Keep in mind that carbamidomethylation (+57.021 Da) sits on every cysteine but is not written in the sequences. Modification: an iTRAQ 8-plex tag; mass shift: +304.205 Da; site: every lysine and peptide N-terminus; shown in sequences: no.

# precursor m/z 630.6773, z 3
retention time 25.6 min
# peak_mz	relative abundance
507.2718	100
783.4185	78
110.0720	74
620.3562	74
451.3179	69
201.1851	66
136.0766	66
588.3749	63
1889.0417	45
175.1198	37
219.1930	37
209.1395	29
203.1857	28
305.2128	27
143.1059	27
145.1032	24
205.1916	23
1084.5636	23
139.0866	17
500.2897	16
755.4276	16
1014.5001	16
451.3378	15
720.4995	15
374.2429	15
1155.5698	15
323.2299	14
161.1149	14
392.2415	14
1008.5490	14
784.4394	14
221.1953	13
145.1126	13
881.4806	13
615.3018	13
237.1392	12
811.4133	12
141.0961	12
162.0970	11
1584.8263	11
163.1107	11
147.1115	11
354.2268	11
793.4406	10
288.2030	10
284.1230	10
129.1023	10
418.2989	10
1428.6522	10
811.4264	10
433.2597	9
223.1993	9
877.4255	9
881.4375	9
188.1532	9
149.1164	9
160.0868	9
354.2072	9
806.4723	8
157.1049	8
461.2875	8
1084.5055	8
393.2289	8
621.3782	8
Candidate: SDLYVSDAFHK
Reliability: almost certain, 99%
Mods: only the fixed ones
Molecular formula: C72[13C]14H132N20[15N]2O25
Monoisotopic mass: 1889.0144 Da
Mass error: -2.3 ppm
Intensity explained: 45%
Backbone bonds with an ion: 9 of 10
Precursor neutral mass: 1889.010 Da
Order taken from the database: S6-D7
Peak labels: 110.07 (H immonium); 136.08 (Y immonium); 305.21 (whole tag); 392.24 (b1); 451.32 (y1); 507.27 (b2); 588.37 (y2); 620.36 (b3); 755.43 (a4); 783.42 (b4); 806.47 (y4); 1008.55 (y6); 1084.56 (b7); 1155.57 (b8)

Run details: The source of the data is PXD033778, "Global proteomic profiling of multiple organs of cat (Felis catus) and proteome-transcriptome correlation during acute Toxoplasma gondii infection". Species of origin: Felis catus. The sample: time: 7 days post-infection. Proteins were digested with trypsin. What were the spectra measured on? TripleTOF 5600.